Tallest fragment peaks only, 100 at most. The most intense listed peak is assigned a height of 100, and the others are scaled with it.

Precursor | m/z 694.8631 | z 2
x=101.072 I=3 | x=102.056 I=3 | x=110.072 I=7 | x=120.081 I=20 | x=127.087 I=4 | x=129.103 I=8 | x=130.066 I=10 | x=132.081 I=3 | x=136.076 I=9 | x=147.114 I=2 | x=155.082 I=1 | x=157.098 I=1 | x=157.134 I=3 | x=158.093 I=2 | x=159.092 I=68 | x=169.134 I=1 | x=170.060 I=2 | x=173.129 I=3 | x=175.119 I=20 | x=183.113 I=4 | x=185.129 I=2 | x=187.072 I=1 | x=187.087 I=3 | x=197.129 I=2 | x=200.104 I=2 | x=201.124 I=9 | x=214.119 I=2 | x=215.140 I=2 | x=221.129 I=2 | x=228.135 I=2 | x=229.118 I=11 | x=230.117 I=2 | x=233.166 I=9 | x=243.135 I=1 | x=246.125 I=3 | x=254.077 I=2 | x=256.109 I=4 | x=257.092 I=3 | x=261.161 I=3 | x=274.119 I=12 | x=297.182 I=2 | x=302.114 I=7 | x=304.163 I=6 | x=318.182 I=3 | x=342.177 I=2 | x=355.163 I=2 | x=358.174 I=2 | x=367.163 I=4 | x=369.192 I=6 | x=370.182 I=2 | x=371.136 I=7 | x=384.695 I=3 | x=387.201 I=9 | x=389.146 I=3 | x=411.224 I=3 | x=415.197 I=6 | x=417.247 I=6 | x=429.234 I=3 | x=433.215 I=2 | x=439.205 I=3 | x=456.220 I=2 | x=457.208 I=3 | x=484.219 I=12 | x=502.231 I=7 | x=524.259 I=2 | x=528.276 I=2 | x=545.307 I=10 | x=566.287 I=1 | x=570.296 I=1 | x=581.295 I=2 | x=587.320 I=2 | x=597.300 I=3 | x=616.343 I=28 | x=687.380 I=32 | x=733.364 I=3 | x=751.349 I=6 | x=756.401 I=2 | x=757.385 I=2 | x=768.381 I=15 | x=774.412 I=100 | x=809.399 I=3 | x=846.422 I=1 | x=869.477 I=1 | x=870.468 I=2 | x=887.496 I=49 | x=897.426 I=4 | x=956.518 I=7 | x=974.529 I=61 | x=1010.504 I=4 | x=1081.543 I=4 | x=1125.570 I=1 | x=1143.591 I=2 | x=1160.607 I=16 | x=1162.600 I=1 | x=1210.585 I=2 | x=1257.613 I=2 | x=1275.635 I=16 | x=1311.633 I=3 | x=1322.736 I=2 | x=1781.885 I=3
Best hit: LDWSLSAAQLER
Confidence: 0.50
Runners-up: IDWSLSAAQLER (0.50)
Measured neutral mass: 1387.712 Da
Identified fragments for the first candidate:
- 101.072: immonium Q
- 102.056: immonium E
- 158.093: y1-NH3
- 159.092: immonium W
- 175.119: y1
- 200.104: int AQ
- 201.124: a2
- 215.140: int LE-CO
- 229.118: b2
- 243.135: int LE
- 246.125: int WS-CO
- 256.109: int WS-H2O
- 274.119: int WS
- 302.114: int DW
- 304.163: y2
- 358.174: int SAAQ
- 371.136: int DWS-H2O
- 387.201: a3
- 389.146: int DWS
- 415.197: b3
- 417.247: y3
- 484.219: b4-H2O
- 502.231: b4
- 528.276: y4-NH3
- 545.307: y4
- 597.300: b5-H2O
- 616.343: y5
- 687.380: y6
- 756.401: y7-H2O
- 757.385: y7-NH3
- 774.412: y7
- 870.468: y8-NH3
- 887.496: y8
- 956.518: y9-H2O
- 974.529: y9
- 1143.591: y10-NH3
- 1160.607: y10
- 1275.635: y11

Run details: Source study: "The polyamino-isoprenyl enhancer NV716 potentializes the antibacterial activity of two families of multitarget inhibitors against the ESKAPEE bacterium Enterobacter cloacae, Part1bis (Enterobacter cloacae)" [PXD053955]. Sample species: Enterobacter cloacae. Sample conditions: strain: ATCC 23355; material: cell lysate; extract: streptavidin enrichment of click-labelled proteins. Digest: trypsin. The peptides were measured on Q Exactive Plus. Fragment peaks have been charge-reduced to 1+ wherever their charge could be determined.